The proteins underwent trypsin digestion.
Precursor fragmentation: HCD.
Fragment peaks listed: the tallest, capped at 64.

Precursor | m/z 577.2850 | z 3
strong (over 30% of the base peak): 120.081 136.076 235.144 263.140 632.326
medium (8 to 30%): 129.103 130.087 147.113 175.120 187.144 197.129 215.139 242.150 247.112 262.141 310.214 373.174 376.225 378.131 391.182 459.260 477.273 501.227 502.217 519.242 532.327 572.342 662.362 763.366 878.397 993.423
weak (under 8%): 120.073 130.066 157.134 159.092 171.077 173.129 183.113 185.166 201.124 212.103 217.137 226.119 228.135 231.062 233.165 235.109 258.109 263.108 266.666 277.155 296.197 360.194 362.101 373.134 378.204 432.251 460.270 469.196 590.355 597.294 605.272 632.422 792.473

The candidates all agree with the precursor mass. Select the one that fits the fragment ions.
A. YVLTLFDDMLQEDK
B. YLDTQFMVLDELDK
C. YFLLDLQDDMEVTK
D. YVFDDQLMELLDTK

Candidate A. Tally of matched b and y ions: 12 for A, 3 for B, 1 for C and 2 for D.

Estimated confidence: 99%
Fragment matches: 147.113 = y1 | 262.141 = y2 | 391.182 = y3 | 519.242 = y4 | 632.326 = y5 | 763.366 = y6 | 878.397 = y7 | 993.423 = y8 | 263.140 = b2 | 376.225 = b3 | 477.273 = b4 | 590.355 = b5 | 129.103 = y1-H2O | 130.087 = y1-NH3 | 373.174 = y3-H2O | 501.227 = y4-H2O | 502.217 = y4-NH3 | 459.260 = b4-H2O | 572.342 = b5-H2O | 235.144 = a2 | 187.144 = internal-LT-CO | 197.129 = internal-LT-H2O | 215.139 = internal-LT | 231.062 = internal-DD | 242.150 = internal-LQ | 258.109 = internal-QE | 362.101 = internal-DDM | 373.134 = internal-QED | 378.131 = internal-FDD | 120.081 = immonium F | 136.076 = immonium Y